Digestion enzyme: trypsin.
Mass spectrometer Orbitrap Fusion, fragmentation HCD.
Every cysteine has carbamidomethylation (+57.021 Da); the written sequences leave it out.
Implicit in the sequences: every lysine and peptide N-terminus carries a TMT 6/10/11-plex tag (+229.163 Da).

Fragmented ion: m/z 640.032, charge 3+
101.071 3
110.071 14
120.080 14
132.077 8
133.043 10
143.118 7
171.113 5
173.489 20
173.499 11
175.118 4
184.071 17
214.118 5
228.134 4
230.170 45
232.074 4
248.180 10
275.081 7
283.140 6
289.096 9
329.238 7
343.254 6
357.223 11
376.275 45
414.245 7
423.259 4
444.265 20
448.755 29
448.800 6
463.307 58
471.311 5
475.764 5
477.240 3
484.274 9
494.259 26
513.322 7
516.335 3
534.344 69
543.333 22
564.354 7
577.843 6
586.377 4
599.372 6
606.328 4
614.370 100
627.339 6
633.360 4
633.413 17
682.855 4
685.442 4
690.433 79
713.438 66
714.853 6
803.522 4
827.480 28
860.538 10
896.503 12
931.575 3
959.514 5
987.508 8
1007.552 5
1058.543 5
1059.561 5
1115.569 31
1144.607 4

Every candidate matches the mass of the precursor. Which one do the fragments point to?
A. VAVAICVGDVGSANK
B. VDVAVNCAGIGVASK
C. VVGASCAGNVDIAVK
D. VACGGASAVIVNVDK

VDVAVNCAGIGVASK, labeled B. b and y ions that find a matching peak: 2 for A, 17 for B, 3 for C and 2 for D.

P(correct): 0.99
What each peak is: 133.043 is imm(C(cam)), 143.118 is internal VA-CO, 171.113 is internal VA, 214.118 is internal VN, 228.134 is internal GIG, 230.170 is tag ion, 232.074 is internal CA, 275.081 is internal NC, 289.096 is internal CAG, 329.238 is b1, 376.275 is y1, 444.265 is b2, 463.307 is y2, 516.335 is y3-H2O, 534.344 is y3, 543.333 is b3, 586.377 is a4, 614.370 is b4, 633.413 is y4, 685.442 is a5, 690.433 is y5, 713.438 is b5, 803.522 is y6, 827.480 is b6, 860.538 is y7, 931.575 is y8, 959.514 is a7, 987.508 is b7, 1058.543 is b8, 1115.569 is b9